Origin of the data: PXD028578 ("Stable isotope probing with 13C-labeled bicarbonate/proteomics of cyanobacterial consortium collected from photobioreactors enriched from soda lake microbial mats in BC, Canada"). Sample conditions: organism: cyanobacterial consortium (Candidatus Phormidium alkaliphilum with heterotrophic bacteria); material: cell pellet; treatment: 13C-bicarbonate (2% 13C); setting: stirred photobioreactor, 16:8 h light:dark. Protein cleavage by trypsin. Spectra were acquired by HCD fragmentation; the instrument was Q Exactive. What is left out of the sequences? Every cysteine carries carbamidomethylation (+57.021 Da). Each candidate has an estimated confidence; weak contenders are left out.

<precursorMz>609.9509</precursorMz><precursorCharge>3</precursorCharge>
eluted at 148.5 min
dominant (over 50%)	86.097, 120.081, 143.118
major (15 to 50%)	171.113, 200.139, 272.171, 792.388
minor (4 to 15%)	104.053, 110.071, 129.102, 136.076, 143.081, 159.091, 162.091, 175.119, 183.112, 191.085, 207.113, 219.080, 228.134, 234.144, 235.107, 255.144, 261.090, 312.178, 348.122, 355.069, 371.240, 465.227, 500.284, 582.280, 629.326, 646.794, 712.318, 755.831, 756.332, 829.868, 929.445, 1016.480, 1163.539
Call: GIFSMEFSHYEEVPR - 99%
Calculated monoisotopic mass: 1826.8298 Da | Mass error: +0.6 ppm | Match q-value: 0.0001 | Precursor neutral mass: 1826.831 Da | Order not fixed by the main ion series: G1-I2
Ions assigned:
m/z 120.081: immonium F
m/z 143.118: a2
m/z 86.097: immonium L/I
m/z 792.388: y6
m/z 171.113: b2
m/z 272.171: y2
m/z 104.053: immonium M
m/z 207.113: int(FS-CO)
m/z 629.326: y5
m/z 175.119: y1
m/z 110.071: immonium H
m/z 1016.480: y8
m/z 136.076: immonium Y
m/z 235.107: int(FS)
m/z 929.445: y7
m/z 371.240: y3
m/z 465.227: y7++
m/z 756.332: y12++ iso1
m/z 261.090: int(ME)
m/z 191.085: int(SM-CO)
m/z 500.284: y4
m/z 755.831: y12++
m/z 348.122: int(SME)
m/z 219.080: int(SM)
m/z 255.144: y2-NH3
m/z 712.318: y11++
m/z 1163.539: y9
m/z 646.794: y10++
m/z 582.280: y9++